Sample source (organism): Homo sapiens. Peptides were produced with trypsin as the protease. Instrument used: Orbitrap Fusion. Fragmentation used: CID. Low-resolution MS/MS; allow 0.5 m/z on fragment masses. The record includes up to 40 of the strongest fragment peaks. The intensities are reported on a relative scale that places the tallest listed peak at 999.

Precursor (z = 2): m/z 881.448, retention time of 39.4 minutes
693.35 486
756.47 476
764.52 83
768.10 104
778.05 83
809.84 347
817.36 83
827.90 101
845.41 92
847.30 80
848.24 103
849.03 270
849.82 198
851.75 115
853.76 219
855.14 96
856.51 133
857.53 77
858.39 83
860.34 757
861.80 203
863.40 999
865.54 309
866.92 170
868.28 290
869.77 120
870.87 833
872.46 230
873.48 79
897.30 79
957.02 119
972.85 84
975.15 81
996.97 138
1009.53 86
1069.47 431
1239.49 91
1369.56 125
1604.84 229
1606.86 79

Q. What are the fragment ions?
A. 693.35 y3 +K(+42.01)FK(+229.16) | 865.54 y5 +GD | 1369.56 y9 | 768.10 b4 | 897.30 b5 +E | 1069.47 b7 +GD | 1239.49 b8 +K(+42.01) | 872.46 precursor-H2O²⁺

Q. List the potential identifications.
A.
#1 (+229.16)-YSC(+57.02)QEGDK(+42.01)FK(+229.16) (prob. 99%)

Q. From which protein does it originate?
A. Protein S100-A2 (S100A2, P29034), residues 20 to 29.

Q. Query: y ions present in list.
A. y3, y5 and y9.

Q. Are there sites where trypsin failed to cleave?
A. It has none.

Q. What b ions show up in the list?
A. b4, b5, b7 and b8.